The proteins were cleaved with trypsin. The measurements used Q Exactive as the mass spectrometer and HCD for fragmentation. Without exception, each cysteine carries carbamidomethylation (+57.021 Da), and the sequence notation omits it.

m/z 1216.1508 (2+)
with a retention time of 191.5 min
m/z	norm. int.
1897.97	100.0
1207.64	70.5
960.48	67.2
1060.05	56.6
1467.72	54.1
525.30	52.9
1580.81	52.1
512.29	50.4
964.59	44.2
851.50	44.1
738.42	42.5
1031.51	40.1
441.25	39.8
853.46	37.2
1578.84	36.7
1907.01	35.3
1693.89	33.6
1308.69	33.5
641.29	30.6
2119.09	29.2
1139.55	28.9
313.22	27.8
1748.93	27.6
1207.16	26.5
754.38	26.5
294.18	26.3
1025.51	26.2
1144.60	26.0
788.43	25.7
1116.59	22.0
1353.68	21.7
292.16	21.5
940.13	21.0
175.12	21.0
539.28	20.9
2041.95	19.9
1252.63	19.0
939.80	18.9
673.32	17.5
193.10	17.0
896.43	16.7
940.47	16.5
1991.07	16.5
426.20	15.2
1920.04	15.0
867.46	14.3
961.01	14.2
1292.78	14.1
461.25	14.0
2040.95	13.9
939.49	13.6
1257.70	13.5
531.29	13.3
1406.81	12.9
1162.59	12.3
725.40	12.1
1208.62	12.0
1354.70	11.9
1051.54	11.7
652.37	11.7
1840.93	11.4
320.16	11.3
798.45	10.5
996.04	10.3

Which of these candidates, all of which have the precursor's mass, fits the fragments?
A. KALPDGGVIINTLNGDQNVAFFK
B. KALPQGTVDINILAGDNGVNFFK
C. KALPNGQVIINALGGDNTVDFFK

Candidate A. Matched b and y ion counts: 27 for A, 9 for B and 8 for C.

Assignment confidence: 0.99
Identified fragments:
mz,ion
294.18,y2
441.25,y3
512.29,y4
725.40,y6
853.46,y7
1025.51,y9
1139.55,y10
1252.63,y11
1353.68,y12
1467.72,y13
1580.81,y14
1693.89,y15
1907.01,y18
2119.09,y20
1060.05,y20 2+
1116.59,y21 2+
313.22,b3
525.30,b5
738.42,b8
851.50,b9
964.59,b10
1292.78,b13
1406.81,b14
1578.84,b16
1920.04,b19
1991.07,b20
996.04,b20 2+
1051.54,y20-NH3 2+
1207.16,p-H2O 2+
1207.64,p-NH3 2+
426.20,int PDGGV
539.28,int PDGGVI